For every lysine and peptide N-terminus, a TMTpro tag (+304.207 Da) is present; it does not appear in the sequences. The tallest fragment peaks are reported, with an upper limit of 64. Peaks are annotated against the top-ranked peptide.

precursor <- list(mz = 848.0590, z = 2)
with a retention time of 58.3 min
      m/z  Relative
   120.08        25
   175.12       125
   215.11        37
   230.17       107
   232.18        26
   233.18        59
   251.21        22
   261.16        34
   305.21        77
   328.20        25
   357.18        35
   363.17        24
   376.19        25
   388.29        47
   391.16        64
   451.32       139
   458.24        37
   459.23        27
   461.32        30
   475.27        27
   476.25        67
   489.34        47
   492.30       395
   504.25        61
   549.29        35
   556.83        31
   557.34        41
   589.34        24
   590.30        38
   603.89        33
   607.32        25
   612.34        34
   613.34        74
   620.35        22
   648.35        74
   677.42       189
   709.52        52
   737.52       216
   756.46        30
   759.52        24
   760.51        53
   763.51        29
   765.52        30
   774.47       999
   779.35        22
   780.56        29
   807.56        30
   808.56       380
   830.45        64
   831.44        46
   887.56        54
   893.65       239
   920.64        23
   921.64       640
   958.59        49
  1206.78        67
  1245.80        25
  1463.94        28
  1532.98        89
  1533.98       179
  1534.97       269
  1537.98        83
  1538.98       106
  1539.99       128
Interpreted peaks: 305.21 is intact tag | 451.32 is y1 | 677.42 is y3 | 709.52 is a1 | 737.52 is b1 | 756.46 is y4-18 | 774.47 is y4 | 780.56 is a2 | 808.56 is b2 | 887.56 is y5 | 893.65 is a3 | 921.64 is b3 | 958.59 is y6
Peptide: KALPPEK
Estimated confidence: 0.98
Theoretical neutral mass: 1694.0912 Da; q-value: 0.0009; From protein: Heterogeneous nuclear ribonucleoprotein U (Hnrnpu, Q8VEK3); Protein's organism: Mus musculus

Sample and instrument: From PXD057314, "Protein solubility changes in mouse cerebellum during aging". The sample was taken from Mus musculus. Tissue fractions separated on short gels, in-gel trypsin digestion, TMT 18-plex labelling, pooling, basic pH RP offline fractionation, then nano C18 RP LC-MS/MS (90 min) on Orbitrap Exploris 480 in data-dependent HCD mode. The sample: run type: fraction series; material: cerebellum; fraction: 20. Protein cleavage by trypsin. Instrument: Orbitrap Exploris 480 (fragmentation by HCD).